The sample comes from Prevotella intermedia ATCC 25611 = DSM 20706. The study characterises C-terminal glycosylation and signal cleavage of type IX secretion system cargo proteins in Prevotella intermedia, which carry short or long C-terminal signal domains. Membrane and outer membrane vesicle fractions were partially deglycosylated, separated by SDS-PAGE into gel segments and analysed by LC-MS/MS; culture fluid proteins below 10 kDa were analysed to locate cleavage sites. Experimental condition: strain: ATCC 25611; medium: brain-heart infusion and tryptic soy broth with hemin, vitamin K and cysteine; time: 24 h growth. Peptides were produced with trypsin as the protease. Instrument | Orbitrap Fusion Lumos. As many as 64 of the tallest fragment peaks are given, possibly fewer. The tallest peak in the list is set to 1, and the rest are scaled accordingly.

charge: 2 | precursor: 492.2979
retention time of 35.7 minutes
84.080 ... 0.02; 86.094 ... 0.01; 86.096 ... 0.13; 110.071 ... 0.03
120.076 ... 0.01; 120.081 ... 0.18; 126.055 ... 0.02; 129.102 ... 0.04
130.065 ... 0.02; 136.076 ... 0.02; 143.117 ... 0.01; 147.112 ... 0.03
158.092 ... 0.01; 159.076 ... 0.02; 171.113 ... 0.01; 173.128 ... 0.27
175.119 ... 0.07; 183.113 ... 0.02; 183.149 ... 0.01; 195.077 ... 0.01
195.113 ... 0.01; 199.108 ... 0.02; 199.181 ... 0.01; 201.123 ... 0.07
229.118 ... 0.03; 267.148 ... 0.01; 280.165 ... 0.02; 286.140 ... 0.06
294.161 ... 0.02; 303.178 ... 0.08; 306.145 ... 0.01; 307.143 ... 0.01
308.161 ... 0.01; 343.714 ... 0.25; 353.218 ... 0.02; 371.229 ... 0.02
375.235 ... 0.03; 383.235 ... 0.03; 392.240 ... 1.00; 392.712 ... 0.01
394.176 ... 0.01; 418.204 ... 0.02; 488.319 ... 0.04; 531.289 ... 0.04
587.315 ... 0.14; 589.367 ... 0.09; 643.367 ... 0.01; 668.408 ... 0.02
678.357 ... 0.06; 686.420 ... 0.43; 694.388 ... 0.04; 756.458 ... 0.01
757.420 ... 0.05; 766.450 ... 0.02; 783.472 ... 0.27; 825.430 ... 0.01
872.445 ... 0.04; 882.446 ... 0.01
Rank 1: SLPPTSLLR [99%]
Modifications: none
Formula: C44H78N12O13
Monoisotopic mass: 982.5811 Da
Precursor error: +0.1 ppm
Share of listed intensity explained: 71%
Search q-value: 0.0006
Precursor neutral mass: 982.581 Da
Order not shown by the fragments: S1-L2, S6-L8
Marked peaks: y(1) +R at 175.12; y(4) +SLL at 488.32; y(5) +T at 589.37; y(6) +P at 686.42; y(6) 2+ at 343.71; y(7) +P at 783.47; y(7) 2+ at 392.24; b(2) +SL at 201.12; y(1)-NH3 at 158.09; y(6)-H2O at 668.41; y(7)-NH3 at 766.45; y(7)-H2O 2+ at 383.24; b(2)-H2O at 183.11; b(3)-H2O at 280.17; a(2) at 173.13; internal PT-CO at 171.11; internal PP at 195.11; internal PT at 199.11; internal PTS at 286.14; imm L/I at 86.10
Likely interfering peptide: TGFFIDQR/2 at m/z 492.25, with b(2) at 159.08; y(2) at 303.18; b(3) at 306.15; y(3) at 418.20; y(4) at 531.29; y(5) at 678.36; y(6) at 825.43; y(7) at 882.45